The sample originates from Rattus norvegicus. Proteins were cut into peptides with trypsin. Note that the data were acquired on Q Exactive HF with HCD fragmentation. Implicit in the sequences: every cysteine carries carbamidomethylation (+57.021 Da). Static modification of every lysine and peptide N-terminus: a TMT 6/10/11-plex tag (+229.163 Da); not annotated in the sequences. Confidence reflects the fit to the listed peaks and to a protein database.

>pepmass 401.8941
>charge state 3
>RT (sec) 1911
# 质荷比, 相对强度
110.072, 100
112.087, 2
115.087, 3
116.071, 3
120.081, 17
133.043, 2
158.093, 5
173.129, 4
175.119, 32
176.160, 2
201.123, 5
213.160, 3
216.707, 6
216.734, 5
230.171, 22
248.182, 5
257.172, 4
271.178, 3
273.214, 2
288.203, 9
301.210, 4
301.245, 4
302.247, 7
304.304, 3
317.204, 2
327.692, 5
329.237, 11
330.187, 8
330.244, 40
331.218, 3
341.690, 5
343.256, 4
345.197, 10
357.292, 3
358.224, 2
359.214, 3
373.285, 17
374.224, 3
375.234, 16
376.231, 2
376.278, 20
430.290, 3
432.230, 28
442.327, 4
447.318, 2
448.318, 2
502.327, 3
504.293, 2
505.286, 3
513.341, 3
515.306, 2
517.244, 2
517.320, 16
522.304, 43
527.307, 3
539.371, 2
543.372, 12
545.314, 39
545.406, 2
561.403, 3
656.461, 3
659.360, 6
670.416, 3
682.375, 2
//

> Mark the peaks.
175.119 = y1; 288.203 = y2; 375.234 = y3; 522.304 = y4; 659.360 = y5; 330.187 = y5++; 345.197 = b1; 432.230 = b2; 545.314 = b3; 682.375 = b4; 341.690 = b4++; 158.093 = y1-NH3; 271.178 = y2-NH3; 504.293 = y4-H2O; 527.307 = b3-H2O; 317.204 = a1; 517.320 = a3; 173.129 = int. SL-CO; 201.123 = int. SL; 110.072 = Imm-H; 112.087 = Imm-R-NH3; 120.081 = Imm-F; 230.171 = whole tag

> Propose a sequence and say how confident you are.
DSLHFSLR (99%)

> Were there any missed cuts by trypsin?
Zero missed sites.

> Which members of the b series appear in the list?
b1, b2, b3 and b4.

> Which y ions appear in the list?
y1, y2, y3, y4 and y5.